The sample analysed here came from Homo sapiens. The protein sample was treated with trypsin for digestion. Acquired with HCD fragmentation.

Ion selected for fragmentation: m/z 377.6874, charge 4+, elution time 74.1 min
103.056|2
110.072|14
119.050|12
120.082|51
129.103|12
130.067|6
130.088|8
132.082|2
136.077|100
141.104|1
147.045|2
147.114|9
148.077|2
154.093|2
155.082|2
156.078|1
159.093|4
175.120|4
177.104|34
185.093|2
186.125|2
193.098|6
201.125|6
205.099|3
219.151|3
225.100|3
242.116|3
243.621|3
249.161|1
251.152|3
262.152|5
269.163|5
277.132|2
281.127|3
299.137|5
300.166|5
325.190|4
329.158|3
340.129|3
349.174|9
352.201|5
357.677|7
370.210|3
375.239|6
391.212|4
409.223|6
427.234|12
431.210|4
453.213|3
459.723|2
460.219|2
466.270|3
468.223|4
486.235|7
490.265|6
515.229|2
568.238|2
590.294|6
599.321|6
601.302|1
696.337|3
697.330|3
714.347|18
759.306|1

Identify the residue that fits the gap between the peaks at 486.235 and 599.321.
The distance between the peaks is 113.086, which fits the residue mass of leucine or isoleucine (L/I), 113.084.

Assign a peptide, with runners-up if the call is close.
KGPSGYGFN[+0.9840]LHSDK, 0.99

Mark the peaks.
110.07 -> immonium H, 120.08 -> immonium F, 129.10 -> y1-H2O, 130.09 -> y1-NH3, 136.08 -> immonium Y, 147.11 -> y1, 155.08 -> GP internal, 177.10 -> GF-CO internal, 185.09 -> PS internal, 186.13 -> b2, 205.10 -> GF internal, 225.10 -> HS internal, 242.12 -> GPS internal, 243.62 -> y4++, 251.15 -> LH internal, 299.14 -> GPSG internal, 300.17 -> y5++, 340.13 -> HSD internal, 349.17 -> y3, 352.20 -> b4-H2O, 357.68 -> y6++, 370.21 -> b4, 409.22 -> b5-H2O, 427.23 -> b5, 431.21 -> y7++, 453.21 -> N[+0.9840]LHS internal, 459.72 -> y8++, 468.22 -> y4-H2O, 486.24 -> y4, 590.29 -> b6, 599.32 -> y5, 696.34 -> y6-H2O, 714.35 -> y6

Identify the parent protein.
Na(+)/H(+) exchange regulatory cofactor NHE-RF1 (NHERF1, O14745), residues 159 to 172.

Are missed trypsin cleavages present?
The chain stayed uncut after K1, which makes 1.

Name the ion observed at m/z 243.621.
The peak at m/z 243.621 is the ion y4++, which here means the last 4 residues (HSDK), charge 2+.